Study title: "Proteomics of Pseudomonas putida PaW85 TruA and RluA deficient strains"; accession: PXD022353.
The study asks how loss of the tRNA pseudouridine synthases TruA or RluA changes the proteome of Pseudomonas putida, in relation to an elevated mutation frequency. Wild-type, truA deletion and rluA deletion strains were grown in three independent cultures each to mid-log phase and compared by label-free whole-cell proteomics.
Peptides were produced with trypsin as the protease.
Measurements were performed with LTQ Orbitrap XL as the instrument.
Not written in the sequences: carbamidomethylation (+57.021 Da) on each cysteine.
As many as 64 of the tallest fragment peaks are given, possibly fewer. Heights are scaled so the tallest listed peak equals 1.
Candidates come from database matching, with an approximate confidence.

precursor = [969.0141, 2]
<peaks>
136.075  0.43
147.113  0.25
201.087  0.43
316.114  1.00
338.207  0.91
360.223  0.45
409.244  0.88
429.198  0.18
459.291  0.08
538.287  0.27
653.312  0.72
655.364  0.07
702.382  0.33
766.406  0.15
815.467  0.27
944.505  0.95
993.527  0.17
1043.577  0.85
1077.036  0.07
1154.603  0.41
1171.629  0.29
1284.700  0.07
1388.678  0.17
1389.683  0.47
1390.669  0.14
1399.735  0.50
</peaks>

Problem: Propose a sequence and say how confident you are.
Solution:
  (pyro)-QLIAEDLQVELDQVNVK (confidence 0.99)

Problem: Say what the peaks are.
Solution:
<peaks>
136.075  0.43 ?
147.113  0.25 y(1)+
201.087  0.43 AE internal
316.114  1.00 AED internal
338.207  0.91 b(3)+
360.223  0.45 y(3)+
409.244  0.88 b(4)+
429.198  0.18 IAED internal
459.291  0.08 y(4)+
538.287  0.27 b(5)+
653.312  0.72 b(6)+
655.364  0.07 ?
702.382  0.33 y(6)+
766.406  0.15 b(7)+
815.467  0.27 y(7)+
944.505  0.95 y(8)+
993.527  0.17 b(9)+
1043.577  0.85 y(9)+
1077.036  0.07 ?
1154.603  0.41 y(10)-NH3+
1171.629  0.29 y(10)+
1284.700  0.07 y(11)+
1388.678  0.17 ?
1389.683  0.47 ?
1390.669  0.14 ?
1399.735  0.50 y(12)+
</peaks>

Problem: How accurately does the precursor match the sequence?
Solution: Calculated m/z: 969.0149; error: -0.9 ppm.

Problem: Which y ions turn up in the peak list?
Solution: y1, y3, y4, y6, y7, y8, y9, y10, y11 and y12.

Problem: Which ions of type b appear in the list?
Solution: b3, b4, b5, b6, b7 and b9.